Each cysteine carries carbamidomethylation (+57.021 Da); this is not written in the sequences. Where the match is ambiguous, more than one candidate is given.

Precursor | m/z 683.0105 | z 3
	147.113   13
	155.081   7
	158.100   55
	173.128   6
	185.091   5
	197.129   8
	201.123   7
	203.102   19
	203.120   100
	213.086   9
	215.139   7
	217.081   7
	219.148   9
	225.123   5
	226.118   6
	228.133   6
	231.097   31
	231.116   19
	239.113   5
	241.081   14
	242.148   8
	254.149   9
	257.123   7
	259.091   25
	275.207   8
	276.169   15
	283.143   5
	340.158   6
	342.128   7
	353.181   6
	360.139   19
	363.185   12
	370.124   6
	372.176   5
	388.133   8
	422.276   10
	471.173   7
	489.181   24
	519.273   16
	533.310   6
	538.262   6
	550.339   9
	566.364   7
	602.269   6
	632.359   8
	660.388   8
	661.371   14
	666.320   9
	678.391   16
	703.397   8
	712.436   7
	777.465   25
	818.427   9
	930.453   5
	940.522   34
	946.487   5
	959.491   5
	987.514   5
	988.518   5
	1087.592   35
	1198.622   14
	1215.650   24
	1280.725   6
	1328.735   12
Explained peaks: a2 = 203.120 | y8 = 1087.592 | y7 = 940.522 | int TE = 231.097 | int EE = 259.091 | y6 = 777.465 | y9 = 1215.650 | int TEEE = 489.181 | int TEE = 360.139 | b2 = 231.116 | int TE-CO = 203.102 | y5 = 678.391 | int FK = 276.169 | y9-NH3 = 1198.622 | y5-NH3 = 661.371 | int EE-H2O = 241.081 | y1 = 147.113 | y10 = 1328.735 | y3 = 422.276 | y4 = 550.339 | int TE-H2O = 213.086 | int IQ = 242.148 | int EEE = 388.133 | y2 = 275.207 | int TEE-H2O = 342.128 | int VT = 201.123 | int QQ = 257.123 | y4-NH3 = 533.310 | int QFYV = 538.262 | int VQ = 228.133 | int VT-CO = 173.128 | int EEE-H2O = 370.124 | int EEI = 372.176
First choice: MVTEEEIQFYVQQFKK (almost certain)
Modified residues: none; Monoisotopic mass: 2046.0132 Da; Error: -1.7 ppm; Share of listed intensity explained: 68%; Bond coverage: 11 of 15; Protein's organism: Homo sapiens; Residues the ladder does not order: M1-V2, T3-E6

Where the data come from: Taxon: Homo sapiens. The sample: material: colon mucosa biopsy; clinical group: rheumatoid arthritis, gastrointestinal healthy; method: label-free LC-MS/MS, Q Exactive Plus, positive DDA. The digestion used trypsin. The peptide ions were fragmented by HCD.